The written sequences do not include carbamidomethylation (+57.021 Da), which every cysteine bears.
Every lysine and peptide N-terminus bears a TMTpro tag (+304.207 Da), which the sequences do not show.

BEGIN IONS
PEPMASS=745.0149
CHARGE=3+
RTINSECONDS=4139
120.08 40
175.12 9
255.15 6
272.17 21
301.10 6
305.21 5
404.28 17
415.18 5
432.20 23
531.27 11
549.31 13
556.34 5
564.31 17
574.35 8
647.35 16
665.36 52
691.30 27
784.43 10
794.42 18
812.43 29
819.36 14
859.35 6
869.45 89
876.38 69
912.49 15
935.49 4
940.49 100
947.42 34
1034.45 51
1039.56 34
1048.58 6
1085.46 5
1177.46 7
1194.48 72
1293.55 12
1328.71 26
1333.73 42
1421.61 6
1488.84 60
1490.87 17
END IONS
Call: VCTFGAVCSAGQCVCPR
P(correct): 0.99
Lower-ranked matches: n/a
Chemical formula: C85[13C]7H150N26[15N]2O28S4
Theoretical neutral mass: 2232.0233 Da
Precursor mass error: -0.2 ppm
Matched intensity: 81%
Bond coverage: 16 of 16
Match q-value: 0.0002
Protein: Agrin (Agrn, P25304)
Precursor neutral mass: 2232.023 Da
Peak labels: imm F (120.08); y1+ (175.12); y2-NH3+ (255.15); y2+ (272.17); tag ion (305.21); b1+ (404.28); y3-NH3+ (415.18); y3+ (432.20); y4+ (531.27); b2+ (564.31); b3-H2O+ (647.35); b3+ (665.36); y5+ (691.30); a4+ (784.43); b4-H2O+ (794.42); b4+ (812.43); y6+ (819.36); y7-NH3+ (859.35); b5+ (869.45); y7+ (876.38); a6+ (912.49); b6+ (940.49); y8+ (947.42); y9+ (1034.45); b7+ (1039.56); y10-NH3+ (1177.46); y10+ (1194.48); y11+ (1293.55); y13+ (1421.61)

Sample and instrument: Sample from Rattus norvegicus. Conditions of this sample: material: hippocampus; time: young adult (8 weeks old at start); tmt mix: ethanol gavage and water gavage rats; fraction: 9. The sample was digested using trypsin. MS used: Q Exactive HF.